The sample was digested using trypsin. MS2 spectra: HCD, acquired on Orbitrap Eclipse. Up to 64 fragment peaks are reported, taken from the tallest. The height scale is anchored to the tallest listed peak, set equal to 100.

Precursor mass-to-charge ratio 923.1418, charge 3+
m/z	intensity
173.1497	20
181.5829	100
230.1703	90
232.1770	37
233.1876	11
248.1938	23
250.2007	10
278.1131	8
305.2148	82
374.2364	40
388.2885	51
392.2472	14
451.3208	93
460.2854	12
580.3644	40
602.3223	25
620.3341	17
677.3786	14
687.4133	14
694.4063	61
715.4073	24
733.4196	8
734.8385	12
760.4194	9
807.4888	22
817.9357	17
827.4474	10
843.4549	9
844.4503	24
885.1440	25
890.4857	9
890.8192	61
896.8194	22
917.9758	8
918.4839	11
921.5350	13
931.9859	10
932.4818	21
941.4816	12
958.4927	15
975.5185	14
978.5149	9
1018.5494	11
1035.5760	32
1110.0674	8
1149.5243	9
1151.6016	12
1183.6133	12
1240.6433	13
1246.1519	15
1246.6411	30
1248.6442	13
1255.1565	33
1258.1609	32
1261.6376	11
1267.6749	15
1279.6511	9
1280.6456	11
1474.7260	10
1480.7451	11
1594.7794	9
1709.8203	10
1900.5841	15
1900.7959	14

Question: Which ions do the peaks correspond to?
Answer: y1+ +K[TMTpro] = 451.3208; y2+ +E = 580.3644; y3+ +N = 694.4063; y4+ +I = 807.4888; y5+ +N = 921.5350; y6+ +N = 1035.5760; y8+ +ED = 1279.6511; y3-NH3+ = 677.3786; y6-NH3+ = 1018.5494; y8-H2O+ = 1261.6376; b3-H3PO4+ = 602.3223; b4-H3PO4+ = 715.4073; b5-H3PO4+ = 844.4503; b6-H3PO4+ = 958.4927; b8-H3PO4++ = 760.4194; b9-H3PO4++ = 817.9357; b11-H3PO4++ = 931.9859; b14-H3PO4++ = 1110.0674; prec-H3PO4+++ = 890.4857; whole tag = 305.2148; b11-H3PO4++ isotope = 932.4818; y8+ isotope = 1280.6456

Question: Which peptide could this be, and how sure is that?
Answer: [TMTpro]-S[Phospho]NNLENK[TMTpro]EDNNINEK[TMTpro]
Confidence: 99%

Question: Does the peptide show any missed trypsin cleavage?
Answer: 1, on the C-terminal side of K7.

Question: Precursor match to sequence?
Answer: A theoretical m/z of 923.1408 puts the error at +1.0 ppm.

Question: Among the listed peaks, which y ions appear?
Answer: y1, y2, y3, y4, y5, y6 and y8.